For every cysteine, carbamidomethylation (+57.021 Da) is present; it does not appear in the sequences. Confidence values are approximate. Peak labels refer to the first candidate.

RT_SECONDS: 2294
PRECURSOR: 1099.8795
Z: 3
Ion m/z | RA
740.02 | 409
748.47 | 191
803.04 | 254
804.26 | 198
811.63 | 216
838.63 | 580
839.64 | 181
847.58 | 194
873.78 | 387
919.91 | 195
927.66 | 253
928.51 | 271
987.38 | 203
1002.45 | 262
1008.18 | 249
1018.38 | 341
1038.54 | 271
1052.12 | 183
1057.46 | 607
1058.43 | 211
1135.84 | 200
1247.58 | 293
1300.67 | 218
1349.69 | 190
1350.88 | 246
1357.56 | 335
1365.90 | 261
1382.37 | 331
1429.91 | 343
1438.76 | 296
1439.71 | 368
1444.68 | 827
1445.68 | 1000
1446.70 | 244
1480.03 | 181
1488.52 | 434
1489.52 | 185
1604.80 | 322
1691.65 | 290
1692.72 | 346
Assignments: y7 = 811.63 | y13 = 1444.68 | y14 +C = 1604.80 | y14++ = 803.04 | y15 +S = 1691.65 | y24++ = 1382.37 | y25++ +L = 1438.76 | y26++ +V = 1488.52 | y28+++ +GH = 1057.46 | b7 = 838.63 | b10 +PTV = 1135.84 | b12 +SQ = 1350.88 | b13++ +Q = 740.02 | b15++ +QS = 847.58 | b16++ +C = 927.66 | b23++ = 1300.67 | b24++ +L = 1357.56 | b27+++ +N[Ammonia-loss]GH = 1002.45 | y18++ or y27+++ = 1038.54 | b7 isotope = 839.64 | y15 isotope = 1692.72
Leading candidate: KGHVLFRPTVSQQQSCPTCSTSLLN[Ammonia-loss]GHFK
How sure: 70%
Alternatives: another sequence or form (prob. 30%)

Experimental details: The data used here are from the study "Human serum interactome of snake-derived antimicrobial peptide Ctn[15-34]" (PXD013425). The biological source of the sample is Homo sapiens. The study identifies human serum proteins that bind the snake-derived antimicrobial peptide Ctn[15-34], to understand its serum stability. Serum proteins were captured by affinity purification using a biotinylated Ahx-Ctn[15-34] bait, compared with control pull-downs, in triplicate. The protein sample was treated with trypsin for digestion. Spectra were recorded on LTQ Orbitrap Velos using CID fragmentation. Expect fragment mass errors of up to 0.5 m/z.